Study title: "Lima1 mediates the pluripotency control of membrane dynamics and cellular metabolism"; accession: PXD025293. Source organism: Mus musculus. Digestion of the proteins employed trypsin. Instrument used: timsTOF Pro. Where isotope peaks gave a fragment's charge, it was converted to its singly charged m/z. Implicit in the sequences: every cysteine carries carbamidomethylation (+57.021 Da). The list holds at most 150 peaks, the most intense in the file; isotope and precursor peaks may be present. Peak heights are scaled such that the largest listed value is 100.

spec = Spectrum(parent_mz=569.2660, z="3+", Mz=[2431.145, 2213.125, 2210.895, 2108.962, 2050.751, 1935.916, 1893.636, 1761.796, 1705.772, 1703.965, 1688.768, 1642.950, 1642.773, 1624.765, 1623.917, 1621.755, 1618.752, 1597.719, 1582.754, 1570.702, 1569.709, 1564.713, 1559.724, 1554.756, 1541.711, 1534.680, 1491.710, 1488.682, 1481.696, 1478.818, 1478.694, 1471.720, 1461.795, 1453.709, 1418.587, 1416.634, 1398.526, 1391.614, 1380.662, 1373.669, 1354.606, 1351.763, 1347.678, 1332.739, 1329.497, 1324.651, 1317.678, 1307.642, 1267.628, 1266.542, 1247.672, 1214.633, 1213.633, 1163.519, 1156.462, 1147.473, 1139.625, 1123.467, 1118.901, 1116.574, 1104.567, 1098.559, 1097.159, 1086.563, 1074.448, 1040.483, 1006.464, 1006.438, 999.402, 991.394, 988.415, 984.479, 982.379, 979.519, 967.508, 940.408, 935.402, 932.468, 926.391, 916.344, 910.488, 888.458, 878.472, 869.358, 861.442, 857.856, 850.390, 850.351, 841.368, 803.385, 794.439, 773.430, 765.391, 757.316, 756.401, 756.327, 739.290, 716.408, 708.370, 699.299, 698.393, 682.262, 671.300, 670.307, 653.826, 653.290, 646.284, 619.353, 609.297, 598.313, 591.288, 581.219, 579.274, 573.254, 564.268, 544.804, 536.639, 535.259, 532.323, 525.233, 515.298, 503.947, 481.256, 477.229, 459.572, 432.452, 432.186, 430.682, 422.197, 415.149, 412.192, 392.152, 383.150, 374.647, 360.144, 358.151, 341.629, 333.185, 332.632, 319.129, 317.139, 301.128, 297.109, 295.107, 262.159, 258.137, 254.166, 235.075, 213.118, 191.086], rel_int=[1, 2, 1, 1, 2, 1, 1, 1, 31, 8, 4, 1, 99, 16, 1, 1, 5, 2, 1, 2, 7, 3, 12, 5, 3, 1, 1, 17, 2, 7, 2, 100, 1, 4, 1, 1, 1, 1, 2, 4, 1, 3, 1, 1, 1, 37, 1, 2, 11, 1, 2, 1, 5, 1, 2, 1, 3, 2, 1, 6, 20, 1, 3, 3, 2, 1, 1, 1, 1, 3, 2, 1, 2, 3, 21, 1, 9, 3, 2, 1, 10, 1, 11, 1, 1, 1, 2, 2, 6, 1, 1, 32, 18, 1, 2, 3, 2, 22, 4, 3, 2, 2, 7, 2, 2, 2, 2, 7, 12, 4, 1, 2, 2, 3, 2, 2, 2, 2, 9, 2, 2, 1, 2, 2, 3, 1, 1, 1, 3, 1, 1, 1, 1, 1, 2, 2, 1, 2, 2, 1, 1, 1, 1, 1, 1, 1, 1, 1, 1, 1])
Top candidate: SM(+15.99)FGYHGHGPSPFLR [secure]
Modified residues: oxidation on M2; Monoisotopic mass: 1704.7831 Da; Intensity explained: 41%; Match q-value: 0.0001; Source protein: DNA polymerase delta catalytic subunit (Pold1, P52431); Position in protein: 195-209; Taxon: Mus musculus; Observed mass: 1704.776 Da; Termini: one end was not made by the enzyme; Residues whose order the peaks leave open: P12-F13, L14-R15
Ion assignments: 235.08 = b2; 301.13 = YH internal; 358.15 = GYH internal; 515.30 = y4-NH3; 532.32 = y4; 619.35 = y5; 653.83 = y12-H2O++; 698.39 = y6-H2O; 716.41 = y6; 739.29 = b6; 756.40 = y7-NH3; 773.43 = y7; 910.49 = y8; 926.39 = b9-CH4SO; 967.51 = y9; 1086.56 = y10-H2O; 1104.57 = y10; 1156.46 = b11-H2O; 1267.63 = y11; 1324.65 = y12; 1418.59 = b13; 1453.71 = y13-H2O; 1471.72 = y13; 1554.76 = y14-CH4SO; 1618.75 = y14